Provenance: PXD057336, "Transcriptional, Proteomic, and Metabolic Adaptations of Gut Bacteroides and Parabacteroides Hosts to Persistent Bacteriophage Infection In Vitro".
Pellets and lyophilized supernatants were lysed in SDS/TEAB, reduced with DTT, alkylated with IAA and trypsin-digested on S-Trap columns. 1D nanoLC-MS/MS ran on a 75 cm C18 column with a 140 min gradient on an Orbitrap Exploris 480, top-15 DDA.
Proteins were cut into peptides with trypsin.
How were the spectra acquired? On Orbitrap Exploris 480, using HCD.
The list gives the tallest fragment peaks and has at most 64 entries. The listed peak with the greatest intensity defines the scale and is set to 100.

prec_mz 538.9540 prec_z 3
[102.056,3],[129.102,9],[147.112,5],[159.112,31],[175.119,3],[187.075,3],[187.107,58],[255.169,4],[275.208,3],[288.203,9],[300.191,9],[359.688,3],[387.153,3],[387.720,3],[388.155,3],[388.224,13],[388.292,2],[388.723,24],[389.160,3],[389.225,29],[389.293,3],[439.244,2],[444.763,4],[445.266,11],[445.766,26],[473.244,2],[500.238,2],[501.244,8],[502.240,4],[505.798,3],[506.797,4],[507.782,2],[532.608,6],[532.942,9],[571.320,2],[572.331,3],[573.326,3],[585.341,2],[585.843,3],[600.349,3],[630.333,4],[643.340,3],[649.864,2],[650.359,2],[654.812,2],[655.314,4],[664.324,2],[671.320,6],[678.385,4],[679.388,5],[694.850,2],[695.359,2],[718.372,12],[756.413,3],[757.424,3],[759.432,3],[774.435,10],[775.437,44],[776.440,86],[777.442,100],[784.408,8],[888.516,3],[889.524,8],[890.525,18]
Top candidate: GGRAASGNIIPSSTGAAK
ID confidence: 0.60
Other possibilities: n/a
Measured neutral mass: 1613.840 Da
Peak labels:
[102.056,3] "unknown",[129.102,9] "y1-H2O",[147.112,5] "y1",[159.112,31] "unknown",[175.119,3] "unknown",[187.075,3] "unknown",[187.107,58] "unknown",[255.169,4] "unknown",[275.208,3] "unknown",[288.203,9] "unknown",[300.191,9] "unknown",[359.688,3] "y8^2",[387.153,3] "unknown",[387.720,3] "unknown",[388.155,3] "unknown",[388.224,13] "unknown",[388.292,2] "unknown",[388.723,24] "unknown",[389.160,3] "unknown",[389.225,29] "unknown",[389.293,3] "unknown",[439.244,2] "unknown",[444.763,4] "unknown",[445.266,11] "unknown",[445.766,26] "unknown",[473.244,2] "unknown",[500.238,2] "unknown",[501.244,8] "unknown",[502.240,4] "unknown",[505.798,3] "unknown",[506.797,4] "unknown",[507.782,2] "unknown",[532.608,6] "unknown",[532.942,9] "unknown",[571.320,2] "unknown",[572.331,3] "unknown",[573.326,3] "unknown",[585.341,2] "unknown",[585.843,3] "unknown",[600.349,3] "unknown",[630.333,4] "unknown",[643.340,3] "unknown",[649.864,2] "unknown",[650.359,2] "unknown",[654.812,2] "unknown",[655.314,4] "unknown",[664.324,2] "unknown",[671.320,6] "b8",[678.385,4] "unknown",[679.388,5] "unknown",[694.850,2] "unknown",[695.359,2] "unknown",[718.372,12] "y8",[756.413,3] "a9",[757.424,3] "unknown",[759.432,3] "unknown",[774.435,10] "unknown",[775.437,44] "unknown",[776.440,86] "unknown",[777.442,100] "unknown",[784.408,8] "b9",[888.516,3] "unknown",[889.524,8] "unknown",[890.525,18] "unknown"